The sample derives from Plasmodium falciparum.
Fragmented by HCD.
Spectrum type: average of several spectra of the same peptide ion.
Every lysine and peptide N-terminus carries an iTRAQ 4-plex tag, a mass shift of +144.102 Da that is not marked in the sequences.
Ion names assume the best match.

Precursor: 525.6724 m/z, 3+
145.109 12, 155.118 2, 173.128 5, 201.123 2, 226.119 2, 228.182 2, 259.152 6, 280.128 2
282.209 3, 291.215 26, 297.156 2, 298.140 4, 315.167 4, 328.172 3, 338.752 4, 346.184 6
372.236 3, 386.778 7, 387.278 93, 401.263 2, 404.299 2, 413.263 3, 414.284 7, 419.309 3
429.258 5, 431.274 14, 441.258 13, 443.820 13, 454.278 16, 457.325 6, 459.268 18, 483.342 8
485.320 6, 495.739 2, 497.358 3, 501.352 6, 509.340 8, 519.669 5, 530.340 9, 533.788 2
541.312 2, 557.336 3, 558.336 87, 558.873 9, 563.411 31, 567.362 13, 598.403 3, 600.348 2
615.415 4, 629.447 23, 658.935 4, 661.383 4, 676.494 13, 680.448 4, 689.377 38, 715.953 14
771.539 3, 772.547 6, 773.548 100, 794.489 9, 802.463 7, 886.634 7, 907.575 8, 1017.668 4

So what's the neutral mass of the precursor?
1573.995 Da [(m/z − 1.00728) × 3].

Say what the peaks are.
291.215,y1
563.411,y2
282.209,y2^2
676.494,y3
338.752,y3^2
773.548,y4
387.278,y4^2
886.634,y5
443.820,y5^2
1017.668,y6
509.340,y6^2
558.873,y7^2
615.415,y8^2
658.935,y9^2
259.152,b1
346.184,b2
459.268,b3
558.336,b4
689.377,b5
802.463,b6
328.172,b2-H2O
441.258,b3-H2O
541.312,b4-NH3
431.274,a3
530.340,a4
661.383,a5
519.669,p-H2O^3
173.128,internal SL-CO
201.123,internal SL
483.342,internal PLK
145.109,intact tag

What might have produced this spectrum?
NSLVMIPLKK
Confidence in the match: 99%

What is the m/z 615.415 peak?
Assignment for m/z 615.415: y8^2, i.e. the last 8 residues (LVMIPLKK), charge 2+.

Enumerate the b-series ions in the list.
b1, b2, b3, b4, b5 and b6.

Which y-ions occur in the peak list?
y1, y2, y3, y4, y5, y6, y7, y8 and y9.